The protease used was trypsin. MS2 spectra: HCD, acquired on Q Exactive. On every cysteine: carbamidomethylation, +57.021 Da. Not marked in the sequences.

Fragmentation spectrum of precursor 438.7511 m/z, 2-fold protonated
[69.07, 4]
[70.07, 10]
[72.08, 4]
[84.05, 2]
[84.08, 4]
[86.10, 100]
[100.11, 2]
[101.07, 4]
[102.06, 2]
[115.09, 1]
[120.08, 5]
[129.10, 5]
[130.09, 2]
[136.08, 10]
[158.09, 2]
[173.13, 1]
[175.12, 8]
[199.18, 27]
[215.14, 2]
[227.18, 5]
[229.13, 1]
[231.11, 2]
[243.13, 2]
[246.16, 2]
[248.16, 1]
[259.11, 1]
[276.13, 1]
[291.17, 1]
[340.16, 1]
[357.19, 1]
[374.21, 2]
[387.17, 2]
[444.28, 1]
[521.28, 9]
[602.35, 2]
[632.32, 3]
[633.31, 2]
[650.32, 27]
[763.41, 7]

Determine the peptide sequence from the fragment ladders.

Given a precursor m/z of 438.7511 and a charge of 2+, the neutral mass equals 875.488 Da.

From the C-terminus, the y series, with water plus one proton (19.018) as its origin:
y1 175.12: +156.10 = R
y2 246.16: +71.04 = A
y3 374.21: +128.05 = Q
y4 521.28: +147.07 = F
y5 650.32: +129.04 = E
y6 763.41: +113.09 = L/I
Last y ion to whole peptide (MH+): 113.08 = L/I

matched_peptide = IIEFQAR; calculated_mass = 875.487 Da. Caveat: nothing in these steps tells L from I.

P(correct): 0.99
Annotated peaks: y1 +R (175.12), y2 +A (246.16), y3 +Q (374.21), y4 +F (521.28), y5 +E (650.32), y6 +I (763.41), b2 +II (227.18), y1-NH3 (158.09), y2-NH3 (229.13), y3-NH3 (357.19), y5-H2O (632.32), a2 (199.18), int. IE-CO (215.14), int. IE (243.13), int. FQ (276.13), E-H2O immonium (84.05), L/I immonium (86.10), Q immonium (101.07), E immonium (102.06), F immonium (120.08)